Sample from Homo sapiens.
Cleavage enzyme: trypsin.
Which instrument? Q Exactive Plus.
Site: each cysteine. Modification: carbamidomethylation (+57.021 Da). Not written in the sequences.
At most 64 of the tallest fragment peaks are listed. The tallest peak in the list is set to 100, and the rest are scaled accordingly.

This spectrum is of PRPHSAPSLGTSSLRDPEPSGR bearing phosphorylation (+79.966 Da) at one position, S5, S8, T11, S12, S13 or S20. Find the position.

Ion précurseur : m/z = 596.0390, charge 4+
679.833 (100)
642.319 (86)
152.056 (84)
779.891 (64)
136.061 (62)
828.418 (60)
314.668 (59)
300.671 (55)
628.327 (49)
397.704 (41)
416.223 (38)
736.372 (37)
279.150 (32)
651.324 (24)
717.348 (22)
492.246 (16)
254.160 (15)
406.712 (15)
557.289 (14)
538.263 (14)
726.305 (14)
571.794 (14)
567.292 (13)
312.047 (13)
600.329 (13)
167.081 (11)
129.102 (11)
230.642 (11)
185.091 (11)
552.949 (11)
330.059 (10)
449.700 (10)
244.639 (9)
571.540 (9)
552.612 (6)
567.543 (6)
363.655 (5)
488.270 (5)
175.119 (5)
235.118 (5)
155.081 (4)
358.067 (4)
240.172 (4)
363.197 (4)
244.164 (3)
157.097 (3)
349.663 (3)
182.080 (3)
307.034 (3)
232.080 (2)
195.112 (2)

Compatible with b6 at 726.305, y15^2+ at 779.891 and y16^2+ at 828.418: S5. Not compatible: S8. For y13^2+ at 679.833, y15^2+ at 779.891 and y16^2+ at 828.418, S5 gives a match and placement on T11 gives none. ion(s): y13^2+ at 679.833, y15^2+ at 779.891 and y16^2+ at 828.418 | fits: S5 | does not fit: S12. Answer: S5 (PRPHS[+79.9663]APSLGTSSLRDPEPSGR).

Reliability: near certain, 99%
Peak annotations:
157.10: int PS-CO
167.08: int PS-H2O
175.12: y1
185.09: int PS
235.12: int PH
244.64: b4^2+
254.16: b2
279.15: b5-H3PO4^2+
314.67: b6-H3PO4^2+
363.20: b7-H3PO4^2+
363.66: b6^2+
406.71: b8-H3PO4^2+
416.22: y4
488.27: b4
552.61: y16^3+
552.95: y16^3+ isotope
557.29: y10^2+
571.54: p-H3PO4^4+
571.79: p-H3PO4^4+ isotope
628.33: b6-H3PO4
642.32: y6
651.32: y12^2+
679.83: y13^2+
726.31: b6
736.37: y14^2+
779.89: y15^2+
828.42: y16^2+